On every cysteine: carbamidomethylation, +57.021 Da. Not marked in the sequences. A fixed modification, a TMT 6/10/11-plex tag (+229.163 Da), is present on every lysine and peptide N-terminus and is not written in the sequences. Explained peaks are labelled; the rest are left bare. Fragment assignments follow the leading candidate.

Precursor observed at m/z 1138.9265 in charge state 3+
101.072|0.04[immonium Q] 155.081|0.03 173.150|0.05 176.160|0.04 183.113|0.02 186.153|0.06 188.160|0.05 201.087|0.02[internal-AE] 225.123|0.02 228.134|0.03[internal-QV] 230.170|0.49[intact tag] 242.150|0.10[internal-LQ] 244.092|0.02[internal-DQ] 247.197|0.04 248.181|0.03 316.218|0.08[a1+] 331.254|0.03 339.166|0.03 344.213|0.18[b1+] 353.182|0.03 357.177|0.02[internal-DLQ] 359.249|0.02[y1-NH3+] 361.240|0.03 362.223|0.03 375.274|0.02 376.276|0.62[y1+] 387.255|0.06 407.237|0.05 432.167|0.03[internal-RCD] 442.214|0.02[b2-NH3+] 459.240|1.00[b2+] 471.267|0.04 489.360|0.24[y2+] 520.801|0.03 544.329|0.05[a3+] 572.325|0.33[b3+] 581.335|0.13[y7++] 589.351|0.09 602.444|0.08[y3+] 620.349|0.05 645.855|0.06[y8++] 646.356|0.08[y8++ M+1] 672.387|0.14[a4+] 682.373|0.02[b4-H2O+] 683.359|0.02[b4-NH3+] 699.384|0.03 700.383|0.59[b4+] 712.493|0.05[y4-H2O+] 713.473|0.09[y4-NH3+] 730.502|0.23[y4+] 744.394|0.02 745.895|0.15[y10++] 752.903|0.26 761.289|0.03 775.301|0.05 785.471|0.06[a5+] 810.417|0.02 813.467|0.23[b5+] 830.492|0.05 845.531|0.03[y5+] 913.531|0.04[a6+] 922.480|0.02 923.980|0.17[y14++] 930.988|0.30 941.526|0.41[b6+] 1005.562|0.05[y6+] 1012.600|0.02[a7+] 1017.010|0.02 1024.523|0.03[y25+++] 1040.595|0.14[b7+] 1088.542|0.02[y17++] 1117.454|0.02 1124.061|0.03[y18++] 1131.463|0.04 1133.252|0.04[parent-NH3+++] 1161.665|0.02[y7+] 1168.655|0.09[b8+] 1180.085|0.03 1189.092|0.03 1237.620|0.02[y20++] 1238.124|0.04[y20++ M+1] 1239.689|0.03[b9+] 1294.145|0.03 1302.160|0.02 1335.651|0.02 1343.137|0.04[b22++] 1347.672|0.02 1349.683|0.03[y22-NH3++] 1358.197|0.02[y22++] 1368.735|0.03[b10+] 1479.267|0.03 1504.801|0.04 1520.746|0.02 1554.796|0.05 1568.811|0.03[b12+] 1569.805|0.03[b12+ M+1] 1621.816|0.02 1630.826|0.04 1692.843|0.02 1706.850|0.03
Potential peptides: {"NDLQLQVQAEAEGLADAEERCDQLIK": "almost certain"}
Modifications: only the fixed ones; Molecular formula: C138[13C]8H242N38[15N]2O51S; Calculated monoisotopic mass: 3413.7502 Da; Intensity explained: 76%; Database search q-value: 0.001; Protein's organism: Mus musculus; Precursor neutral mass: 3413.758 Da; Order taken from the database: A11-E12, G13-D16, A17-E18

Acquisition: The sample analysed here came from Mus musculus. Conditions of this sample: strain: C57BL/6 background; material: tibialis anterior muscle; health: mixed: healthy and Duchenne muscular dystrophy models; multiplexed genotypes: wild type, mdx, mdx52 (3 mice each); fraction: IEF fraction 11. Proteolysis: trypsin. Instrument: Q Exactive; fragmentation: HCD.